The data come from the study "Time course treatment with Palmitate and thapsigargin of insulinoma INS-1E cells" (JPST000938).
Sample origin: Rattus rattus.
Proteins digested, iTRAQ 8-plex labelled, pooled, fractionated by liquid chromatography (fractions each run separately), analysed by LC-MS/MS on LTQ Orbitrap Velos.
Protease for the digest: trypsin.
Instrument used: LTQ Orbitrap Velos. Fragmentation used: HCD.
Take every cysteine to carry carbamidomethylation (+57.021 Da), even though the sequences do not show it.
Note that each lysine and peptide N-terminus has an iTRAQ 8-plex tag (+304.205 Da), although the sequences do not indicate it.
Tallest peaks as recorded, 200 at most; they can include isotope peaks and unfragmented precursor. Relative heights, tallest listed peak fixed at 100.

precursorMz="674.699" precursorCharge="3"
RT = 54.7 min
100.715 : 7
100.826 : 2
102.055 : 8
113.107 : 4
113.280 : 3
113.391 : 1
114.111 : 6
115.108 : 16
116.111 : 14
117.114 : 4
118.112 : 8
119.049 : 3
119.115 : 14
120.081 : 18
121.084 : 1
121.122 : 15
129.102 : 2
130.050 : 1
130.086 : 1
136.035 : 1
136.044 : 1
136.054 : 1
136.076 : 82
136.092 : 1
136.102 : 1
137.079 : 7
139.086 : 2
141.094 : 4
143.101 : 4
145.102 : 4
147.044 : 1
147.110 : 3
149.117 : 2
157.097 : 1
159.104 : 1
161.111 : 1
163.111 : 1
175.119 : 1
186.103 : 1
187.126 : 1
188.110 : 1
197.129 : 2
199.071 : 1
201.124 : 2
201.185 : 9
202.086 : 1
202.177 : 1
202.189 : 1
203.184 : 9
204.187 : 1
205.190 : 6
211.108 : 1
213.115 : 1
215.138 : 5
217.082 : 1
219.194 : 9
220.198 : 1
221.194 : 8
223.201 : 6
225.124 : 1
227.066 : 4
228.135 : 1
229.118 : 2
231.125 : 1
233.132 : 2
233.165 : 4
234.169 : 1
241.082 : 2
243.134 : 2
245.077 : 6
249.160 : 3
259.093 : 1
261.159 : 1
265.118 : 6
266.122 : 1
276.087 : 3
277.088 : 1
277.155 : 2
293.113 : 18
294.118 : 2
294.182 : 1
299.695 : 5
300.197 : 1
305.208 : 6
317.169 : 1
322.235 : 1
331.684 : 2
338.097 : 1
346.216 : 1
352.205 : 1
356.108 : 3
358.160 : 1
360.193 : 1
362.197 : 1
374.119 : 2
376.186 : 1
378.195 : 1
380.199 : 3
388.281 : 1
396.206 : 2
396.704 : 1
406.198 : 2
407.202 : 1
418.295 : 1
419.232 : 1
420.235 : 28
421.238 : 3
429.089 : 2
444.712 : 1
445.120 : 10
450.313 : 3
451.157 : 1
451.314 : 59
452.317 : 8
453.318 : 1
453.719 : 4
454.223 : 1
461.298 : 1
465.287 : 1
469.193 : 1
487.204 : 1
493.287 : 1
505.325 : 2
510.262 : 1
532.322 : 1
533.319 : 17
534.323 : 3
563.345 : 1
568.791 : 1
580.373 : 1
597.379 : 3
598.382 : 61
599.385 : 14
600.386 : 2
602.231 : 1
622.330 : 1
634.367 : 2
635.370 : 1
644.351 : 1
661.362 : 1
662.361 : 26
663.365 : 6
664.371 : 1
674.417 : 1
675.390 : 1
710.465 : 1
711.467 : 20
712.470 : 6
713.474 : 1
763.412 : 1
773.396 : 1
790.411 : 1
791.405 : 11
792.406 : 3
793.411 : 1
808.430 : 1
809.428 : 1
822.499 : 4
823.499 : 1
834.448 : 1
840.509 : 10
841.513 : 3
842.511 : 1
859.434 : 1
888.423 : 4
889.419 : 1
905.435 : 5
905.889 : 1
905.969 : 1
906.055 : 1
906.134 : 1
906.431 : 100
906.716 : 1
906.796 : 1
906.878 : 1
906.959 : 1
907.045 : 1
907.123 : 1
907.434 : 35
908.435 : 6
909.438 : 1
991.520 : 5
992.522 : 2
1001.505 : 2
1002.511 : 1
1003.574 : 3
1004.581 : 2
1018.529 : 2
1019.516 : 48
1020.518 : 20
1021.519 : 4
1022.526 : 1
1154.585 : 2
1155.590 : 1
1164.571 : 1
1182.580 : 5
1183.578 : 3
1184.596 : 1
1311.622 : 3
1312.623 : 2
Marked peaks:
102.055	imm E
113.107	tag reporter
114.111	tag reporter
115.108	tag reporter
116.111	tag reporter
117.114	tag reporter
118.112	tag reporter
119.115	tag reporter
121.122	tag reporter
136.076	imm Y
137.079	imm Y M+1
201.124	internal-DL-CO
215.138	internal-LE-CO
217.082	internal-ED-CO
225.124	internal-LE-H2O
227.066	internal-ED-H2O
229.118	internal-DL
233.165	internal-LF-CO
234.169	internal-LF-CO M+1
241.082	internal-EE-H2O
243.134	internal-LE
245.077	internal-ED
249.160	internal-LY-CO
259.093	internal-EE
261.159	internal-LF
265.118	internal-YE-CO
266.122	internal-YE-CO M+1
277.155	internal-LY
293.113	internal-YE
294.118	internal-YE M+1
299.695	y2^2+
300.197	y2^2+ M+1
305.208	whole tag
356.108	internal-EED-H2O
358.160	internal-EDL
374.119	internal-EED
406.198	internal-LYE
407.202	internal-LYE M+1
420.235	b1
421.238	b1 M+1
451.314	y1
452.317	y1 M+1
453.318	y1 M+2
487.204	internal-LEED
493.287	y5-H2O^2+
505.325	a2
533.319	b2
534.323	b2 M+1
580.373	y2-H2O
598.382	y2
599.385	y2 M+1
600.386	y2 M+2
634.367	a3
635.370	a3 M+1
644.351	b3-H2O
662.361	b3
663.365	b3 M+1
664.371	b3 M+2
711.467	y3
712.470	y3 M+1
713.474	y3 M+2
763.412	a4
773.396	b4-H2O
791.405	b4
792.406	b4 M+1
793.411	b4 M+2
822.499	y4-H2O
823.499	y4-H2O M+1
840.509	y4
841.513	y4 M+1
842.511	y4 M+2
888.423	b5-H2O
889.419	b5-H2O M+1
906.431	b5
991.520	a6
992.522	a6 M+1
1001.505	b6-H2O
1002.511	b6-H2O M+1
1003.574	y5
1004.581	y5 M+1
1019.516	b6
1020.518	b6 M+1
1021.519	b6 M+2
1022.526	b6 M+3
1154.585	a7
1155.590	a7 M+1
1164.571	b7-H2O
1182.580	b7
1183.578	b7 M+1
1184.596	b7 M+2
1311.622	b8
1312.623	b8 M+1
Suggested sequence: DLEEDLYELFK (confident)
Calculated mass: 2021.0818 Da
Backbone bonds with an ion: 10 of 10
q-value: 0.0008
Protein: Phosphatidylinositol 4-kinase type 2-alpha (Pi4k2a, Q99M64)
Position in protein: 395-405
Neutral mass: 2021.075 Da
Residues the ladder does not order: none